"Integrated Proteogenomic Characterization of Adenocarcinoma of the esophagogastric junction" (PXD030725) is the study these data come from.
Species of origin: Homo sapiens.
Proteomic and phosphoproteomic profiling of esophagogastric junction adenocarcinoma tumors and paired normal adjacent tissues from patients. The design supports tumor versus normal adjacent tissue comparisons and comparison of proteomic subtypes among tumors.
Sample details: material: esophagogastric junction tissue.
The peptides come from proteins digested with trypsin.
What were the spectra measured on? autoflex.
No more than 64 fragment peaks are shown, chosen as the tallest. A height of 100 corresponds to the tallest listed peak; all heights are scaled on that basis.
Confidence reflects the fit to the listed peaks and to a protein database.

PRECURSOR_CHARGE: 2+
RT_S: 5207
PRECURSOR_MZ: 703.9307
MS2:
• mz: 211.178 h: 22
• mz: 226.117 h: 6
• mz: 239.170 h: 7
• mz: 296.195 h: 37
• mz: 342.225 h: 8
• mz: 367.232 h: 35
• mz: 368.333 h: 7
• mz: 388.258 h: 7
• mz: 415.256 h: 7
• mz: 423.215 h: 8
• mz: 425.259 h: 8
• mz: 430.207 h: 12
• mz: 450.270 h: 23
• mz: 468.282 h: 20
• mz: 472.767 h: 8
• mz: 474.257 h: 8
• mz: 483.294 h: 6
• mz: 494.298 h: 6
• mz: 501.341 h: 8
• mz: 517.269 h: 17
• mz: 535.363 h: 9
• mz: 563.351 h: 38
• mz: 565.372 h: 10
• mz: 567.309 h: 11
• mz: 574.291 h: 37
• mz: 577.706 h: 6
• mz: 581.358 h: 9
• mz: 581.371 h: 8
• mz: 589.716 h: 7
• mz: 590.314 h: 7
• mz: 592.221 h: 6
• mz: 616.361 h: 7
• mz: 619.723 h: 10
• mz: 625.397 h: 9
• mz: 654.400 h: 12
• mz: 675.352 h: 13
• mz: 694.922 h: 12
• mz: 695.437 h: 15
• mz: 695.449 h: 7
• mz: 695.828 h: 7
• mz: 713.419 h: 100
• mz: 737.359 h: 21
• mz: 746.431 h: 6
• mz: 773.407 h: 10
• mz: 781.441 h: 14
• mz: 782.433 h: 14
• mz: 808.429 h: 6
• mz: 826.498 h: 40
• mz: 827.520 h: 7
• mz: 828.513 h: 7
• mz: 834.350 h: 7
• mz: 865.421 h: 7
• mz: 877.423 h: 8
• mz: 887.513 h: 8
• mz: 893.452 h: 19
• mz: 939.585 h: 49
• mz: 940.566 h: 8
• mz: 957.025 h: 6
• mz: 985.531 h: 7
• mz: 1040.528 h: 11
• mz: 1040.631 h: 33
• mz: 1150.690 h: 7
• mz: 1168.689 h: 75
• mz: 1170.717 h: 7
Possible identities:
1. (+26)-VLGATLLPDLIQK (0.85)
Matched intensity: 55%
Protein: Puromycin-sensitive aminopeptidase (NPEPPS, P55786)
Position in protein: 782-794
Precursor neutral mass: 1405.847 Da
Order taken from the database: V1-L2, I11-K13
Fragment matches: 388.258 is y3; 501.341 is y4; 616.361 is y5; 713.419 is y6; 826.498 is y7; 939.585 is y8; 1040.631 is y9; 1168.689 is y11; 296.195 is b3; 367.232 is b4; 468.282 is b5; 581.371 is b6; 1150.690 is y11-H2O; 450.270 is b5-H2O; 563.351 is b6-H2O; 211.178 is a2; 694.922 is p-H2O^2; 567.309 is int. PDLIQ